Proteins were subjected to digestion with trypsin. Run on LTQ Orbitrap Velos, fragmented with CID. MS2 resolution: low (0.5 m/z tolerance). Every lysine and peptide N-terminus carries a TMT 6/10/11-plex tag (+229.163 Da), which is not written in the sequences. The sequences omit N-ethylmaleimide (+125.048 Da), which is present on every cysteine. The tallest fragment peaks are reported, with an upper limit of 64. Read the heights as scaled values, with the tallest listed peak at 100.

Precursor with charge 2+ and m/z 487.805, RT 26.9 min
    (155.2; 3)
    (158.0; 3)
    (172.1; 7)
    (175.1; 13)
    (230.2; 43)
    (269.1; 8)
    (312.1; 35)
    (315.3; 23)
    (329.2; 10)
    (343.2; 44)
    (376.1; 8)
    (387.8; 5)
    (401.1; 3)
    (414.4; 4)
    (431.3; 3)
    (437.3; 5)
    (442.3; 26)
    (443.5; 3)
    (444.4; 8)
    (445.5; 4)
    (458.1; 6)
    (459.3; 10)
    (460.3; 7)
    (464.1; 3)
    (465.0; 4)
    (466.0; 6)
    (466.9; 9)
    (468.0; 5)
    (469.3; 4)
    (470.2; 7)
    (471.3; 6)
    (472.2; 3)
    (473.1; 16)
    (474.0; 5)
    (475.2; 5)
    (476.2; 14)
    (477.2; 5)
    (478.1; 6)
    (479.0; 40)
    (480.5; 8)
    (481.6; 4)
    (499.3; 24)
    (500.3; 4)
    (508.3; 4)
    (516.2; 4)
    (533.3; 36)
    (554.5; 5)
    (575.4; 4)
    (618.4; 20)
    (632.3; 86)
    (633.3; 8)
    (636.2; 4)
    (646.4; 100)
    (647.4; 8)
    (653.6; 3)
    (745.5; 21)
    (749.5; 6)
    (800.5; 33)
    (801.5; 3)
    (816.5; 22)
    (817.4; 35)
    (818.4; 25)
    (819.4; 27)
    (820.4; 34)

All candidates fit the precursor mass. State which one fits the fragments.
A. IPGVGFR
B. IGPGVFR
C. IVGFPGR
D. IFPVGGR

(C)
Matching the b and y ions to the spectrum gives 6 for A, 8 for B, 10 for C and 5 for D.

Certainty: confident
Labelled peaks: 646.4 b4 | 632.3 y6 | 343.2 b1 | 479.0 prec-H2O²⁺ | 533.3 y5 | 312.1 y3-NH3 | 800.5 b6 | 442.3 b2 | 499.3 b3 | 315.3 a1 | 618.4 a4 | 476.2 y4 | 175.1 y1 | 329.2 y3 | 459.3 y4-NH3 | 647.4 b4+i | 633.3 y6+i | 477.2 y4+i | 500.3 b3+i | 414.4 a2 | 801.5 b6+i